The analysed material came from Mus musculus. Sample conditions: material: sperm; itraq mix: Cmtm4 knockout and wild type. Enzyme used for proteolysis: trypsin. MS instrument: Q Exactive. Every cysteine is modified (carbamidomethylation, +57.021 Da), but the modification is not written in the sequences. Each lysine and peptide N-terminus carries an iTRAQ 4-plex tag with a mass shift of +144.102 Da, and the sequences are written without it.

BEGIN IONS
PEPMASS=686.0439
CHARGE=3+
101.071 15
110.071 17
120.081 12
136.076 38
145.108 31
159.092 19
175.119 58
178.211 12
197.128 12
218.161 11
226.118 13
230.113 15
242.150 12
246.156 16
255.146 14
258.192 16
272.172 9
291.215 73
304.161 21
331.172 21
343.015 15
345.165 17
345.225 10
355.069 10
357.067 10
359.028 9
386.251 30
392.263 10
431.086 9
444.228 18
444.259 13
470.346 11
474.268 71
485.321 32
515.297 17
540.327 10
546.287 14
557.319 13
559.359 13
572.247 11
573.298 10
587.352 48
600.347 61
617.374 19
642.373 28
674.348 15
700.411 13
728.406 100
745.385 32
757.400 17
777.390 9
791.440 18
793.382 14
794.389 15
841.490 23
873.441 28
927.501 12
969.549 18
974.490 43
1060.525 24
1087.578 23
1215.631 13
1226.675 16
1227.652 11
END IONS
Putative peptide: IGAVDQIQLTQAQLEER (99%)
Precursor error: +0.8 ppm | Intensity explained: 42% | Backbone bonds with an ion: 14 of 16 | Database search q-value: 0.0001 | From protein: Caveolae-associated protein 1 (Cavin1, O54724) | Position in protein: 64-80 | Organism: Mus musculus | Observed mass: 2055.110 Da | Peptide ends: one end was not made by the enzyme
Fragment assignments: 101.071 imm Q, 145.108 intact tag, 175.119 y1, 258.192 b1, 304.161 y2, 386.251 b3, 485.321 b4, 546.287 y4, 600.347 b5, 674.348 y5, 700.411 a6, 728.406 b6, 745.385 y6, 841.490 b7, 873.441 y7, 969.549 b8, 974.490 y8, 1087.578 y9, 1215.631 y10